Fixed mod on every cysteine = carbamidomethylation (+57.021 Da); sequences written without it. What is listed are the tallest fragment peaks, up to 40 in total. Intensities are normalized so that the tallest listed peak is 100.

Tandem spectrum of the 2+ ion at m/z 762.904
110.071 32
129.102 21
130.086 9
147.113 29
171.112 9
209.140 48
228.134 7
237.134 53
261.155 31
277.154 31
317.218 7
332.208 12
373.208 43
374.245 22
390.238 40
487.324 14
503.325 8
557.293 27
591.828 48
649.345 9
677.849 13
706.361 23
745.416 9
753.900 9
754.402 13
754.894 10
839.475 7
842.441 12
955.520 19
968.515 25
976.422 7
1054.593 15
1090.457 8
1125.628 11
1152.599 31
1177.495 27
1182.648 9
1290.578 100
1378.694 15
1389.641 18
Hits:
1. LGGN[+0.9840]GAVLREPSPEK: 0.99
Mods: deamidation on N4; Calculated monoisotopic mass: 1523.7944 Da; Explained intensity: 46%; Cleavages seen: 12 of 14; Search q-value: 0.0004; Protein: Phosphogluconate dehydratase (edd, Q1MLA8); Location: 389-403; Order taken from the database: P11-S12, P13-E14
Marked peaks: 591.828 is y11++ | 373.208 is y3+ | 1152.599 is b12+ | 147.113 is y1+ | 557.293 is y5+ | 968.515 is b10+ | 706.361 is y14++ | 129.102 is y1-H2O+ | 955.520 is y8+ | 1054.593 is y9+ | 1378.694 is b14+ | 754.402 is p-H2O++ isotope | 677.849 is y13++ | 842.441 is y7+ | 1125.628 is y10+ | 1182.648 is y11+ | 130.086 is y1-NH3+ | 649.345 is y12++ | 171.112 is b2+ | 753.900 is p-H2O++ | 228.134 is b3+ | 839.475 is b9+

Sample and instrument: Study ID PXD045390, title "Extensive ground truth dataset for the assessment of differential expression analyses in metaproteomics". Proteins were subjected to digestion with trypsin. Instrument: Orbitrap Exploris 480 (fragmentation by HCD).